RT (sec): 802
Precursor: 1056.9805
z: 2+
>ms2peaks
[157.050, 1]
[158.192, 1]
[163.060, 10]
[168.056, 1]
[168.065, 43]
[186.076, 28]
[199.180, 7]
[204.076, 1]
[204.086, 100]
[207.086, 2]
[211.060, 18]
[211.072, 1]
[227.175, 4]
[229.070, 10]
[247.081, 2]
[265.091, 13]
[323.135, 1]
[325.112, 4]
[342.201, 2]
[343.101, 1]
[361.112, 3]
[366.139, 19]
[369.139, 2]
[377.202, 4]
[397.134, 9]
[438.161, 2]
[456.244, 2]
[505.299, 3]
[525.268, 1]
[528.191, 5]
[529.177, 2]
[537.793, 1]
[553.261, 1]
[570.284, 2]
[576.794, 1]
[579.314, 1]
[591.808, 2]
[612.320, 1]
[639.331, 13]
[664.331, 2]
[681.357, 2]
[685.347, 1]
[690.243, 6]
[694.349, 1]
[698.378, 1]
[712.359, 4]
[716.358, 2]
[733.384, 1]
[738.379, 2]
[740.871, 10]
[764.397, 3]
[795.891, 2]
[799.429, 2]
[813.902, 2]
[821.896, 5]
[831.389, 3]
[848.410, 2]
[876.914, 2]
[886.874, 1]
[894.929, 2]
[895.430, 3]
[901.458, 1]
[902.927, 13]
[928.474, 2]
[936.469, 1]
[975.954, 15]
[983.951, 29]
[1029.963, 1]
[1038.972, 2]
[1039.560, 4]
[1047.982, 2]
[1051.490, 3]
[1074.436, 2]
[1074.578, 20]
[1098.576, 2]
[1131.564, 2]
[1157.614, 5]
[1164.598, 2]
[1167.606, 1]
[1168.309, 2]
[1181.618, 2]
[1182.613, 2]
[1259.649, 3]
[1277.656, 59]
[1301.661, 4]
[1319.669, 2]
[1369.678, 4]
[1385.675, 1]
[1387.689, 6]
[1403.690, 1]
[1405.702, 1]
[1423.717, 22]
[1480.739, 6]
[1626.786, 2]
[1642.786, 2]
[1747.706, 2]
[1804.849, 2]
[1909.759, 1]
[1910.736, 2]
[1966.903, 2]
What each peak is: y3 = 377.202; y4 = 505.299; y6 = 733.384; y7 = 848.410; b2 = 227.175; b3 = 342.201; b4 = 456.244; b5 = 570.284; b6 = 698.378; b7 = 799.429; b8 = 928.474; y6-NH3 = 716.358; y7-NH3 = 831.389; b5-NH3 = 553.261; b6-NH3 = 681.357; a2 = 199.180; HexNAc-2H2O = 168.065; HexNAc-H2O = 186.076; HexNAc = 204.086; HexHexNAc = 366.139; Hex2HexNAc = 528.191; Y0++ = 537.793; Y1++ = 639.331; Y1+Fuc++ = 712.359; Y2++ = 740.871; Y2+Fuc++ = 813.902; Y3++ = 821.896; Y4++ = 902.927; Y5++ = 983.951; Y0 = 1074.578; Y1 = 1277.656; Y1+Fuc = 1423.717; Y2 = 1480.739; Y2+Fuc = 1626.786; Y3 = 1642.786; Y4 = 1804.849; Y5 = 1966.903
Best match: LIDNN[Glycan:HexNAc2Hex3Fuc1]KTEK
Match confidence: 90%
Close rivals: nothing close
PTMs: an N-glycan of composition HexNAc2Hex3Fuc1 on N5; Elemental formula: C85H145N15O46; Calculated mass: 2111.9468 Da; Precursor mass error: -0.2 ppm; Share of listed intensity explained: 68%; Backbone bonds with an ion: 7 of 8; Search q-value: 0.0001; Neutral mass: 2111.946 Da; Order not shown by the fragments: none

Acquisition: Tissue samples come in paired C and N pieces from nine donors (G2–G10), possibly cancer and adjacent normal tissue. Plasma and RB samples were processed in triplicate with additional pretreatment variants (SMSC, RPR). The peptides result from digestion with trypsin. Fragmentation | HCD.